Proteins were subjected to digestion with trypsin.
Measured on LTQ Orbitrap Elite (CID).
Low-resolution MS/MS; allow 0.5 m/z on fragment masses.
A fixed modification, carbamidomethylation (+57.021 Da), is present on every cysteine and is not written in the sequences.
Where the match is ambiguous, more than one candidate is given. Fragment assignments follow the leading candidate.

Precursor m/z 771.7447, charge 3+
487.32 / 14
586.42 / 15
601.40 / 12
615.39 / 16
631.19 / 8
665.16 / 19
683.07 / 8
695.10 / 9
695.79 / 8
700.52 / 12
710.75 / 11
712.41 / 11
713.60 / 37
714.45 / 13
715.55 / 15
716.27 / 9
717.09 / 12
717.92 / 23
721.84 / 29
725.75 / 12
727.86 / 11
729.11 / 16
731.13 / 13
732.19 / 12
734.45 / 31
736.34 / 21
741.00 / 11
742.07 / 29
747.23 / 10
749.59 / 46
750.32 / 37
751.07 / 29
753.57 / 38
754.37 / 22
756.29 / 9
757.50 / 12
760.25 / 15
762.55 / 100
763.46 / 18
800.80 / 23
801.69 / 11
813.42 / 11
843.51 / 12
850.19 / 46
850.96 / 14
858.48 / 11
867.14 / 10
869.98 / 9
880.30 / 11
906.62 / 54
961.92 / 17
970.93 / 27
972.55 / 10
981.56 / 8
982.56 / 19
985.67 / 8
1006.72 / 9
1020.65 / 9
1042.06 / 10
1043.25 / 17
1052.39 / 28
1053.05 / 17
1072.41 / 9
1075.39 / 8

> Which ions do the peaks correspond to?
y4: 487.32
y7 +NNQ: 843.51
y8 +E: 972.55
y11(2+) +KEV: 665.16
y16(2+): 906.62
y18(2+) +YQ: 1052.39
y19(3+) +P: 734.45
b7: 813.42
b9 +GD: 985.67
b18(2+): 1020.65
y5 or b5: 615.39
y15(2+) or b15(2+): 850.19

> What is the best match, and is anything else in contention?
#1 IPYQIVVGDKEVENNQVNVR - 99%